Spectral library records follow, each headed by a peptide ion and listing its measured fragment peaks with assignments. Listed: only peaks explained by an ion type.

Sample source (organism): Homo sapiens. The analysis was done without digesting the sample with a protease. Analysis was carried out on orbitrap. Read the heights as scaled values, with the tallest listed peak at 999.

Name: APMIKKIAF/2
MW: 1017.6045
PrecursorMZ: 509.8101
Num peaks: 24
84.081 150 immonium K-NH3
86.097 862 immonium L/I
104.053 229 immonium M
120.081 440 immonium F
141.102 687 a2
166.086 580 y1
169.097 498 b2
201.105 293 PM-CO internal
229.100 323 PM internal
237.123 398 y2
242.186 125 IK internal
257.197 126 KK internal
282.128 145 b3-H2O
300.137 180 b3
370.281 136 IKK internal
441.317 164 KKIA internal
478.302 233 y4
606.396 488 y5
711.454 129 PMIKKI internal
719.481 575 y6
754.498 263 a7
782.499 999 b7
850.519 715 y7
1018.608 840 prec
Certainty: secure, 99%

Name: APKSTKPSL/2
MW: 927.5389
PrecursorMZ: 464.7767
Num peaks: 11
70.066 999 immonium P
84.081 184 immonium K-NH3
86.097 115 immonium L/I
141.102 483 a2
169.097 258 b2
316.186 78 y3
380.732 41 y7 2+
429.259 137 y8 2+
455.768 44 prec-H2O 2+
632.360 132 y6
760.450 67 y7
Certainty: probable, 95%